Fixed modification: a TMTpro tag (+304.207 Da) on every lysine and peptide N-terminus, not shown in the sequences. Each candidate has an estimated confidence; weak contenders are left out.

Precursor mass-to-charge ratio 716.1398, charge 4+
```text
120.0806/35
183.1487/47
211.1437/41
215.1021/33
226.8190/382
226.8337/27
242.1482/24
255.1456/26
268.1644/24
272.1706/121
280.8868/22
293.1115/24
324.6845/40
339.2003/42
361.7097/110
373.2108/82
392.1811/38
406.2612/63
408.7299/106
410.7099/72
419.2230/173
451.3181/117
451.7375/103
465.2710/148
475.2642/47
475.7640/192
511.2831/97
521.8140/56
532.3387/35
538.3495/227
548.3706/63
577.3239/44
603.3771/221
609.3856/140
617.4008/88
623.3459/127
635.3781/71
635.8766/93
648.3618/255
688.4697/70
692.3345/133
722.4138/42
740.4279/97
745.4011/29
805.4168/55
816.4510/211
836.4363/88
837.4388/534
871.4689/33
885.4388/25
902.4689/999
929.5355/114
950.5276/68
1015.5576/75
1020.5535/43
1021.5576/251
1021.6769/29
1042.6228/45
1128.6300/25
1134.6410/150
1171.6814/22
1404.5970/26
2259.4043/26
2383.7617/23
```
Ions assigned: 451.3181 [y1+ +K] | 538.3495 [y2+ +S] | 609.3856 [y3+ +A] | 740.4279 [y4+ +M] | 871.4689 [y5+ +M] | 406.2612 [b1+ +T] | 577.3239 [b3+ +GN] | 648.3618 [b4+ +A] | 816.4510 [b6+ +PA] | 929.5355 [b7+ +I] | 1042.6228 [b8+ +L] | 722.4138 [y4-H2O+] | 361.7097 [y4-H2O++] | 392.1811 [int. VYE]
Peptide call: TGNAPAILQVYEVGTATMMASK
Probability correct: 60%
Runners-up: TGNAPALLQVYEVGTATMMASK (confidence 35%)
These differ only by I and L, which have the same mass.
Another precursor seems to contribute: FGNVDLALIPIGAYEPR [z=3] - 272.1706 [y2+] | 623.3459 [b3+] | 692.3345 [y6+] | 805.4168 [y7+] | 837.4388 [b5+] | 902.4689 [y8+] | 950.5276 [b6+] | 1015.5576 [y9+] | 1021.5576 [b7+] | 1134.6410 [b8+]

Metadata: Digested with trypsin. Which instrument? Orbitrap Fusion Lumos.